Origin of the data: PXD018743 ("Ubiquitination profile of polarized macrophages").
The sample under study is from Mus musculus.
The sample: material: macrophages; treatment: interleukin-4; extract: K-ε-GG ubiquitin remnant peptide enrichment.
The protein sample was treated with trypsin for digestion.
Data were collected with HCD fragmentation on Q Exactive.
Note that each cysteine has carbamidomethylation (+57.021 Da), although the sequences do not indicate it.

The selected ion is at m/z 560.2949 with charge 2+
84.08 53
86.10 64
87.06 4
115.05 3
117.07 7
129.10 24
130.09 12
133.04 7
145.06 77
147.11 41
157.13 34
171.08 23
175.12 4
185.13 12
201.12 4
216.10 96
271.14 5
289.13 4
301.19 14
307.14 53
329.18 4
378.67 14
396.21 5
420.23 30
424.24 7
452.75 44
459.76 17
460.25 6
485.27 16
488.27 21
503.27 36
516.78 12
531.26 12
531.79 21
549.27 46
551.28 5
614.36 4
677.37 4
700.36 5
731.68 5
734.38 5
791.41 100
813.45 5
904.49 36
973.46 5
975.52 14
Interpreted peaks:
* 791.41 = y5
* 216.10 = b3
* 145.06 = b2
* 86.10 = immonium L/I
* 84.08 = immonium K-NH3
* 307.14 = y2
* 549.27 = y4
* 452.75 = y6^2
* 147.11 = y1
* 904.49 = y6
* 157.13 = internal AL-CO
* 420.23 = y3
* 129.10 = y1-H2O
* 488.27 = y7^2
* 485.27 = internal LK[GG]E
* 975.52 = y7
* 301.19 = a4
* 516.78 = y8^2
* 130.09 = y1-NH3
* 531.26 = y4-H2O
* 185.13 = internal AL
* 117.07 = a2
* 133.04 = immonium C(cam)
* 973.46 = b8
* 813.45 = b7
* 700.36 = b6
* 396.21 = y5^2
* 551.28 = prec-H2O^2
* 289.13 = y2-H2O
* 329.18 = b4
Shortlist:
* SGALK[GG]ELCK: confident, 99%
Modified residues: a diglycine remnant of ubiquitin on K5; Formula: C46H82N14O16S; Intensity explained: 84%; Backbone bonds with an ion: 8 of 8; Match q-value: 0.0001; Protein match: Pleckstrin homology domain-containing family M member 1 (Plekhm1, Q7TSI1); Location: 955-963; Organism: Mus musculus; Precursor neutral mass: 1118.575 Da; Order taken from the database: none